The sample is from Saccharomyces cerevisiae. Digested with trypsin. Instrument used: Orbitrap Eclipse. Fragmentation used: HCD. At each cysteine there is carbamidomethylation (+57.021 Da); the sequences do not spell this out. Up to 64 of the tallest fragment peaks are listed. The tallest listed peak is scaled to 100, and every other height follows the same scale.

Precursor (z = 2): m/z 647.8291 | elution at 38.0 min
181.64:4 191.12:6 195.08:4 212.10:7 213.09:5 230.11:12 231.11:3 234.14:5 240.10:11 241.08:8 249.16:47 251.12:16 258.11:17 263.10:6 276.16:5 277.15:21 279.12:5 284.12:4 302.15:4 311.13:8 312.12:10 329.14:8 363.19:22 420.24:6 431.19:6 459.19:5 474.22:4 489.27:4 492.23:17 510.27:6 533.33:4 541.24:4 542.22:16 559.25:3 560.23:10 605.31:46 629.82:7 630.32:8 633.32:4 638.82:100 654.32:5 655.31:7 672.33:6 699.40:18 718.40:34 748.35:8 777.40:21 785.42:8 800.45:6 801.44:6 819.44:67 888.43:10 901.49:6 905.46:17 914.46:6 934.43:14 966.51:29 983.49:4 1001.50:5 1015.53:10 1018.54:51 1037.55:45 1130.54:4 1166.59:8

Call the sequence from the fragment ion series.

Precursor neutral mass is 1293.644 Da (m/z 647.8291, charge state 2+).

y series read C-terminus first; origin at water plus a proton (19.018):
y2 276.16: +257.14 = a gap consistent with E + K, or R + T
y3 363.19: +87.03 = S
y4 492.23: +129.04 = E
y5 605.31: +113.08 = L/I
y6 718.40: +113.09 = L/I
y7 819.44: +101.04 = T
y8 966.51: +147.07 = F
y9 1037.55: +71.04 = A
y10 1166.59: +129.04 = E
Last y ion to MH+: 128.06 = Q

b ions read from the N-terminal end; the starting point is a proton (1.007):
b2 258.11: +257.10 = a gap consistent with A + W, or C(+57.02) + P, or E + Q
b3 329.14: +71.03 = A

What the steps support is QEAFTLLES{257.14}; they leave the rest open. Leu and Ile weigh the same, so both are written L.

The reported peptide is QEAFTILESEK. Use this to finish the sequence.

257.14 = EK (calculated 257.138)
Its calculated mass is 1293.645 Da, and the precursor gives 1293.644.

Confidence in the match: firm
Fragment ions: 230.11 = a2 | 240.10 = b2-H2O | 241.08 = b2-NH3 | 258.11 = b2 | 276.16 = y2 | 311.13 = b3-H2O | 312.12 = b3-NH3 | 329.14 = b3 | 363.19 = y3 | 459.19 = b4-NH3 | 474.22 = y4-H2O | 492.23 = y4 | 510.27 = y9-H2O++ | 559.25 = b5-H2O | 560.23 = b5-NH3 | 605.31 = y5 | 638.82 = precursor-H2O++ | 672.33 = b6-H2O | 718.40 = y6 | 785.42 = b7-H2O | 801.44 = y7-H2O | 819.44 = y7 | 914.46 = b8-H2O | 966.51 = y8 | 1037.55 = y9 | 1130.54 = b10-H2O | 1166.59 = y10